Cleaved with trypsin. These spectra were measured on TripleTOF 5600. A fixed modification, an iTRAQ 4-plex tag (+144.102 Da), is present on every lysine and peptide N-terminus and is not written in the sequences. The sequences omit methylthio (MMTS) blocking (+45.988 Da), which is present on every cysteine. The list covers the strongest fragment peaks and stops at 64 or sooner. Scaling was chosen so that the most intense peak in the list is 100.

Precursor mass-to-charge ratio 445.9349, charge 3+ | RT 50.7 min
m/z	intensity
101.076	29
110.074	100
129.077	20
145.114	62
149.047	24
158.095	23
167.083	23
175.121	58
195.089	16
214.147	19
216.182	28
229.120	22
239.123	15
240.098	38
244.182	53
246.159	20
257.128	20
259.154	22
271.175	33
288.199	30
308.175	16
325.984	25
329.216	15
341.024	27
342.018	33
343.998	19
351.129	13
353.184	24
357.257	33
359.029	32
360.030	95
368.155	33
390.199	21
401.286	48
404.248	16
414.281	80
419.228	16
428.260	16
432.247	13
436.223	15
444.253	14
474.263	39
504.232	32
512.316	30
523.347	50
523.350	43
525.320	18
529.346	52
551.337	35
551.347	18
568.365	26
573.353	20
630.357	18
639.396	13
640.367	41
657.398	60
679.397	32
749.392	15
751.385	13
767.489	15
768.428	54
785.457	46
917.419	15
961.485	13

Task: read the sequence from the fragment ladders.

Charge 3+ and m/z 445.9349 put the neutral mass of the precursor at 1334.783 Da.

y ladder (C-terminus first), start = water + proton (19.018):
y1 175.121: +156.103 = R
y2 288.199: +113.078 = L/I
y3 401.286: +113.087 = L/I
y4 529.346: +128.060 = Q
y5 657.398: +128.052 = Q
y6 785.457: +128.059 = Q
Last y ion to whole peptide (MH+): 550.33 = a stretch of undetermined residues

Take a proton (1.007) as the start and read the b series from the N-terminus:
b1 244.182: +243.175 = V with the terminal +144.10
b2 357.257: +113.075 = L/I
b3 414.281: +57.024 = G
b4 551.347: +137.066 = H
b5 679.397: +128.050 = Q

Matched peptide: VIGHQQQLLR. Calculated mass: 1334.790 Da. Caveat: nothing in these steps tells L from I.

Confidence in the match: 0.99
Peaks accounted for: 110.074 -> imm H, 158.095 -> y(1)-NH3, 175.121 -> y(1), 216.182 -> a(1), 244.182 -> b(1), 271.175 -> y(2)-NH3, 288.199 -> y(2), 308.175 -> y(7)³⁺, 357.257 -> b(2), 401.286 -> y(3), 414.281 -> b(3), 512.316 -> y(4)-NH3, 523.347 -> a(4), 529.346 -> y(4), 551.347 -> b(4), 640.367 -> y(5)-NH3, 657.398 -> y(5), 679.397 -> b(5), 768.428 -> y(6)-NH3, 785.457 -> y(6)